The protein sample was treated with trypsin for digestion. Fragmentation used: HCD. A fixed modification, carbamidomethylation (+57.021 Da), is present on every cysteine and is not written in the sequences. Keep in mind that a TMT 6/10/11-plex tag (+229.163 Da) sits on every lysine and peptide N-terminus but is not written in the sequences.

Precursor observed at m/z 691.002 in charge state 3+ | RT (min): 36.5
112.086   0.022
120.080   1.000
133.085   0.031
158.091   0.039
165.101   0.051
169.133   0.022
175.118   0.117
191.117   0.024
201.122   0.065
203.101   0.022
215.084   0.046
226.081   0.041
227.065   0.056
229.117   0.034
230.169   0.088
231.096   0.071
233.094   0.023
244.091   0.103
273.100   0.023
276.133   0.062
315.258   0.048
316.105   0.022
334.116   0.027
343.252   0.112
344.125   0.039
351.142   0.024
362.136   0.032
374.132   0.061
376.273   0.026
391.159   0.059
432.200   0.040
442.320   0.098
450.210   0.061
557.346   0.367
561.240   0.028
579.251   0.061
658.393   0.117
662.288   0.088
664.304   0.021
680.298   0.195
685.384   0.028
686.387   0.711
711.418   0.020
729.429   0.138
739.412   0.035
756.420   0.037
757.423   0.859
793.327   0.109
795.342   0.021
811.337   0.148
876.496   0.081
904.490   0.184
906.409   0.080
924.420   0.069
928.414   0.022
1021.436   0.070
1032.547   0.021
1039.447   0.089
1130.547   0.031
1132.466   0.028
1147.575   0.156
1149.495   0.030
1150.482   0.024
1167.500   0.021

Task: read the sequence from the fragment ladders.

Precursor m/z 691.002, charge 3+, neutral mass 2069.984 Da.

Stepping through the y ions from the C-terminus, beginning from water plus a proton (19.018):
y1 175.118: +156.100 = R
y ion 664.304: +489.186 = unidentified residues
y ion 811.337: +147.033 = M(+15.99)
y ion 924.420: +113.083 = L/I
y ion 1039.447: +115.027 = D
y ion 1167.500: +128.053 = Q
The gap from the last y ion to the whole peptide (MH+) is 903.49, which corresponds to unidentified residues

The b series goes from the N-terminus, and its starting value is a proton (1.007):
b1 343.252: +342.245 = L/I with the terminal +229.16
b2 442.320: +99.068 = V
b3 557.346: +115.026 = D
b4 686.387: +129.041 = E
b5 757.423: +71.036 = A
b6 904.490: +147.067 = F
b7 1032.547: +128.057 = Q
b8 1147.575: +115.028 = D

These steps get as far as LVDEAFQDLM(ox)<489.186>R, leaving the gaps open. L stands for leucine or isoleucine, which have the same mass.

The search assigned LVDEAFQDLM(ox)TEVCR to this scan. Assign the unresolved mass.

The gap of 489.186 is TEVC(cam), calculated 489.189.
Total: 2069.996 Da calculated, 2069.984 Da from the precursor.

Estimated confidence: 0.99
Ions assigned: 112.086 R-NH3 immonium | 120.080 F immonium | 158.091 y1-NH3 | 175.118 y1 | 201.122 internal-DL-CO | 203.101 internal-TE-CO | 229.117 internal-DL | 230.169 intact tag | 231.096 internal-TE | 244.091 internal-QD | 276.133 internal-FQ | 315.258 a1 | 343.252 b1 | 391.159 internal-FQD | 442.320 b2 | 557.346 b3 | 658.393 a4 | 664.304 y5 | 686.387 b4 | 729.429 a5 | 739.412 b5-H2O | 757.423 b5 | 793.327 y6-H2O | 811.337 y6 | 876.496 a6 | 904.490 b6 | 906.409 y7-H2O | 924.420 y7 | 1021.436 y8-H2O | 1032.547 b7 | 1039.447 y8 | 1130.547 b8-NH3 | 1147.575 b8 | 1149.495 y9-H2O | 1150.482 y9-NH3 | 1167.500 y9